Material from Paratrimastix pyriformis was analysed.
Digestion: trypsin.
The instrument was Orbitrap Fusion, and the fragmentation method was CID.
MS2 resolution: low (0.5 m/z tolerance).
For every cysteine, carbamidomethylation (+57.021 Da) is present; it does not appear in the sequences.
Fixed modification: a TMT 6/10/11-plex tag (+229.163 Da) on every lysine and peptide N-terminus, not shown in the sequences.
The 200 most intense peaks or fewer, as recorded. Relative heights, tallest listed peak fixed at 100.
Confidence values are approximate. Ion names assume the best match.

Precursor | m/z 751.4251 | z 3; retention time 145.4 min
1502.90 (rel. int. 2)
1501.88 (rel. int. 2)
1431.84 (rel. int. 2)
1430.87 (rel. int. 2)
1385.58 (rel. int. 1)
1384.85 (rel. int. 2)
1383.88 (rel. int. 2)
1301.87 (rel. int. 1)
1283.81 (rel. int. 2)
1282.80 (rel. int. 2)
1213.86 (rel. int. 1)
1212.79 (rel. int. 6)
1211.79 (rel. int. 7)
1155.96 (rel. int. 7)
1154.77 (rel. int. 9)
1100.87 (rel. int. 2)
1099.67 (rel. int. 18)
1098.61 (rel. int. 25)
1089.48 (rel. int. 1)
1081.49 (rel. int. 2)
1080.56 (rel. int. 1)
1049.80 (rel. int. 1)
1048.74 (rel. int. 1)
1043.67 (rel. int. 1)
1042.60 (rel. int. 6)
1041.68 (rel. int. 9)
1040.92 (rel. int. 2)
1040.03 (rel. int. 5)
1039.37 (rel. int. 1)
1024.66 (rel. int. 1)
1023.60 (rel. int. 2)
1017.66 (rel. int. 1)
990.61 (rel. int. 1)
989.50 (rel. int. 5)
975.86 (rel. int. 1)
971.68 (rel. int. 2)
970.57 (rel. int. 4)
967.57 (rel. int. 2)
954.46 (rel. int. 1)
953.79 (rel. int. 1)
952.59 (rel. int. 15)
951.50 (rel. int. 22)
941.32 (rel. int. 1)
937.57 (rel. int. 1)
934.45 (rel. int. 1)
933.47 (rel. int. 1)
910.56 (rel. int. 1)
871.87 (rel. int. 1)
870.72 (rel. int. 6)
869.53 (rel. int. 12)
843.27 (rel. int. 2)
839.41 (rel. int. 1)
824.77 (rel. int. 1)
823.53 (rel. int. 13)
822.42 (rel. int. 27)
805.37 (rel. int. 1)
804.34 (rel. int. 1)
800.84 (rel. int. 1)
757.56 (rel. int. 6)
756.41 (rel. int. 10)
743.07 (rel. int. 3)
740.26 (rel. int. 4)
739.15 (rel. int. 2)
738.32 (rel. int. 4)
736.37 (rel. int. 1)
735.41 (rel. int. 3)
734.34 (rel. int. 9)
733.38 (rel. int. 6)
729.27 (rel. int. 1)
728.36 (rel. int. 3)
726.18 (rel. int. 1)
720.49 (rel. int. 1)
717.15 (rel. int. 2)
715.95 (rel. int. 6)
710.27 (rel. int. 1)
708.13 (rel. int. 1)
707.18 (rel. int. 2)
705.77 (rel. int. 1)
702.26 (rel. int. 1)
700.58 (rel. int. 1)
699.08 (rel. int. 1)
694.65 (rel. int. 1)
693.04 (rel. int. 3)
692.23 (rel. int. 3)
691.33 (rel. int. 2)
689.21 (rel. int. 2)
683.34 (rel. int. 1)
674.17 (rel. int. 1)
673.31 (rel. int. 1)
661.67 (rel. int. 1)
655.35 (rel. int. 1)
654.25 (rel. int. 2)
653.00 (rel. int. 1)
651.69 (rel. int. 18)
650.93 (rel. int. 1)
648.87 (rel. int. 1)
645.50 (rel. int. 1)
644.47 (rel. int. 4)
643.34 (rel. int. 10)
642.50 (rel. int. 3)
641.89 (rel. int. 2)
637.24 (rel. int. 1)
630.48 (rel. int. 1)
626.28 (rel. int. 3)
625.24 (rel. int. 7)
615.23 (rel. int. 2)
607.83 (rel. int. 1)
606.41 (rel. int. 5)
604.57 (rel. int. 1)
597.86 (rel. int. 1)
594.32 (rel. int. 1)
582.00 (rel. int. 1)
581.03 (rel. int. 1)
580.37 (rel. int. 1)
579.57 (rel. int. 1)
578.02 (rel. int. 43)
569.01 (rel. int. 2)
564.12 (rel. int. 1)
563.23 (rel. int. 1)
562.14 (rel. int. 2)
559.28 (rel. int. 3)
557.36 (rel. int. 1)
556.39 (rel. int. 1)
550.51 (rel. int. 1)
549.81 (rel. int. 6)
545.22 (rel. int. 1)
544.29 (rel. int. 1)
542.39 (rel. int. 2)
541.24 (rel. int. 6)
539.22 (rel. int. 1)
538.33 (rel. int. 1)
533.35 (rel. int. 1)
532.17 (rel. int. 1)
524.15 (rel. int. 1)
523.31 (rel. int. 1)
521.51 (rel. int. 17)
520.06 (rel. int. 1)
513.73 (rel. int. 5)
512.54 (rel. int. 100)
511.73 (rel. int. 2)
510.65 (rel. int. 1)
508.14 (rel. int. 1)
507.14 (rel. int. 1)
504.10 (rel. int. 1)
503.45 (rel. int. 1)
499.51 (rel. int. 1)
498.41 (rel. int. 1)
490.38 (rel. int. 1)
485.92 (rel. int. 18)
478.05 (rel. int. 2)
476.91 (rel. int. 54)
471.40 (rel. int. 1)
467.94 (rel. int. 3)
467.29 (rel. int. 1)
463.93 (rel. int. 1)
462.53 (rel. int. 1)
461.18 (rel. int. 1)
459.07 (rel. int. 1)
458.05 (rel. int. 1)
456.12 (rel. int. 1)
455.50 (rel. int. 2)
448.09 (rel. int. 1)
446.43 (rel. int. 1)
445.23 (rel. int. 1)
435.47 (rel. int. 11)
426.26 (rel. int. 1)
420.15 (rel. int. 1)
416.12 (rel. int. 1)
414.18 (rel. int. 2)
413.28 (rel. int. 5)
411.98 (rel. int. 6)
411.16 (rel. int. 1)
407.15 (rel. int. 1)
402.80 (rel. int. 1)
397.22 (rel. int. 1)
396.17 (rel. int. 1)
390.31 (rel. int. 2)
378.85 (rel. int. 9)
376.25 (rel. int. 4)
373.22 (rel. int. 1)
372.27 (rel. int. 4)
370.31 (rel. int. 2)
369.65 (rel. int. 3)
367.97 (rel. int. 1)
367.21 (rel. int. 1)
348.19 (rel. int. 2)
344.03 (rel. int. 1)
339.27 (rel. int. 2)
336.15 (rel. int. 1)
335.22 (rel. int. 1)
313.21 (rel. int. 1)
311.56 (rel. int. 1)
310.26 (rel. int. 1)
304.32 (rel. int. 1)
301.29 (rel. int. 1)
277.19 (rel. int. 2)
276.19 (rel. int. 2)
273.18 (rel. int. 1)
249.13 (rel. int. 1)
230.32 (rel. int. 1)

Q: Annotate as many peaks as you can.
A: y2 +TR at 276.19, y3 +H at 413.28, y6 2+ +PLQ at 376.25, y7 +A at 822.42, y8 +E at 951.50, y9 +F at 1098.61, y9 2+ at 549.81, y10 +L at 1211.79, y10 2+ at 606.41, b2 +AA at 372.27, b5 +PSS at 643.34, b6 +L at 756.41, b6 2+ at 378.85, b7 +I at 869.53, b7 2+ at 435.47, b8 +T at 970.57, b8 2+ at 485.92, b9 +A at 1041.68, b9 2+ at 521.51, b10 +L at 1154.77, b10 2+ at 578.02, b12 +FE at 1430.87, b12 2+ at 715.95, y6-H2O at 733.38, y6-NH3 at 734.34, b9-H2O 2+ at 512.54, b10-H2O 2+ at 569.01, b11-H2O at 1283.81, b11 2+ or y18 3+ at 651.69, b2 M+1 at 373.22, y3 M+1 at 414.18, b5 M+1 at 644.47, y6-NH3 M+1 at 735.41, b6 M+1 at 757.56, y7 M+1 at 823.53, b7 M+1 at 870.72, b8 M+1 at 971.68, b9 M+1 at 1042.60, y9 M+1 at 1099.67, b10 M+1 at 1155.96, y10 M+1 at 1212.79, b12 M+1 at 1431.84

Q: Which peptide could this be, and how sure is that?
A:
  AAPSSLITALFEAPLQHTR (99%)